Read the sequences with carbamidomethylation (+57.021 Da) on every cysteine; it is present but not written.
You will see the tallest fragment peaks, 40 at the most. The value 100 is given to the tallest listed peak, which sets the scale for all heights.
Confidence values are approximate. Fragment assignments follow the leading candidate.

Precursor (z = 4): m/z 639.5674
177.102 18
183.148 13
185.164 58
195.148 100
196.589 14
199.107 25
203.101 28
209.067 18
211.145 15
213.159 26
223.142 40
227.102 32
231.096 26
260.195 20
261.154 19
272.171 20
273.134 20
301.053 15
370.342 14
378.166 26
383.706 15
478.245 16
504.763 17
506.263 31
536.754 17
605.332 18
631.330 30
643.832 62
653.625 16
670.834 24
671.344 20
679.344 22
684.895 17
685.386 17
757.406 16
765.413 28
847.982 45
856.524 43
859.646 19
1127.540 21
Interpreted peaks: 260.195 y2 +IK; 506.263 y4 +DM; 605.332 y5 +V; 1127.540 y9; 643.832 b12^2; 679.344 b13^2 +A; 504.763 b10-NH3^2; 670.834 b13-NH3^2; 378.166 internal YVD
Best match: VRADKNVNAGFNAATEEYVDMIK, 90%
Modified residues: none; Formula: C110H175N31O37S; Precursor mass error: -3.2 ppm; Bonds covered: 6 of 22; Protein's organism: Nitrospira moscoviensis; Precursor neutral mass: 2554.240 Da

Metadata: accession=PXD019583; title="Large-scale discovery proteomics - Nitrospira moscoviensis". In terms of species, the sample is from Nitrospira moscoviensis. Recorded for this sample: run type: fraction series; strain: M-1; genome: NZ_CP011801.1; material: cells; medium: NOB mineral salts medium with nitrite; setting: membrane bioreactor, steady state; extract: soluble protein fraction, high pH reversed-phase fractionated; fraction: high pH fraction 7. The digestion used trypsin. Instrument | Q Exactive.